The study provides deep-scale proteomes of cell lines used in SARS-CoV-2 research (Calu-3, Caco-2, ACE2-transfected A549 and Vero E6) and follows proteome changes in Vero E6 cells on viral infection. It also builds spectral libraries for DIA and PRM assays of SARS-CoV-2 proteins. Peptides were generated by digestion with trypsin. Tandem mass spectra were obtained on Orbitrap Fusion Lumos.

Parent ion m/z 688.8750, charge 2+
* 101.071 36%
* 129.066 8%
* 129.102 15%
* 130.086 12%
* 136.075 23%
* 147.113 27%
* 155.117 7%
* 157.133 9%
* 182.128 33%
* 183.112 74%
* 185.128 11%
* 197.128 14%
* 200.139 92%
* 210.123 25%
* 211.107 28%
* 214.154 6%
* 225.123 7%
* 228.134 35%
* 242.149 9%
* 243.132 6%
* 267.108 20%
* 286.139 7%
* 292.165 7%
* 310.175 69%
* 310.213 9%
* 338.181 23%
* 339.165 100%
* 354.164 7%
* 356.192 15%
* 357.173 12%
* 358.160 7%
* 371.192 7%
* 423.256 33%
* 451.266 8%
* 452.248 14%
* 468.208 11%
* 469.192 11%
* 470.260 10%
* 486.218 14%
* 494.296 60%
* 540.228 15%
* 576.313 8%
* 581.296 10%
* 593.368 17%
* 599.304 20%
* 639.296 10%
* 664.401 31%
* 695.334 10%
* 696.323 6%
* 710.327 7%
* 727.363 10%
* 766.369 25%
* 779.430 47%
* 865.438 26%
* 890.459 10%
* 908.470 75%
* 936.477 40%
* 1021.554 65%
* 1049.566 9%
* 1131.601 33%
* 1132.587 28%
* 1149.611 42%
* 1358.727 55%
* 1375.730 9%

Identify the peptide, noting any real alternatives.
QVQLEDAVALYK (confidence 99%)

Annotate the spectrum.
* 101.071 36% a1
* 129.066 8% ?
* 129.102 15% y1-H2O
* 130.086 12% y1-NH3
* 136.075 23% imm(Y)
* 147.113 27% y1
* 155.117 7% ?
* 157.133 9% internal-AL-CO
* 182.128 33% ?
* 183.112 74% ?
* 185.128 11% internal-AL
* 197.128 14% ?
* 200.139 92% a2
* 210.123 25% b2-H2O
* 211.107 28% b2-NH3
* 214.154 6% internal-QL-CO
* 225.123 7% internal-LE-H2O
* 228.134 35% b2
* 242.149 9% internal-QL
* 243.132 6% internal-LE
* 267.108 20% ?
* 286.139 7% internal-DAV
* 292.165 7% y2-H2O
* 310.175 69% y2
* 310.213 9% ?
* 338.181 23% b3-H2O
* 339.165 100% b3-NH3
* 354.164 7% ?
* 356.192 15% b3
* 357.173 12% internal-DAVA
* 358.160 7% internal-LED
* 371.192 7% internal-QLE
* 423.256 33% y3
* 451.266 8% b4-H2O
* 452.248 14% b4-NH3
* 468.208 11% ?
* 469.192 11% ?
* 470.260 10% internal-VQLE
* 486.218 14% internal-QLED
* 494.296 60% y4
* 540.228 15% ?
* 576.313 8% ?
* 581.296 10% b5-NH3
* 593.368 17% y5
* 599.304 20% ?
* 639.296 10% ?
* 664.401 31% y6
* 695.334 10% b6-H2O
* 696.323 6% b6-NH3
* 710.327 7% ?
* 727.363 10% ?
* 766.369 25% b7-H2O
* 779.430 47% y7
* 865.438 26% b8-H2O
* 890.459 10% y8-H2O
* 908.470 75% y8
* 936.477 40% b9-H2O
* 1021.554 65% y9
* 1049.566 9% b10-H2O
* 1131.601 33% y10-H2O
* 1132.587 28% y10-NH3
* 1149.611 42% y10
* 1358.727 55% ?
* 1375.730 9% ?

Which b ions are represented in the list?
b2 and b3.

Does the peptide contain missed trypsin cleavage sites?
Missed sites: 0.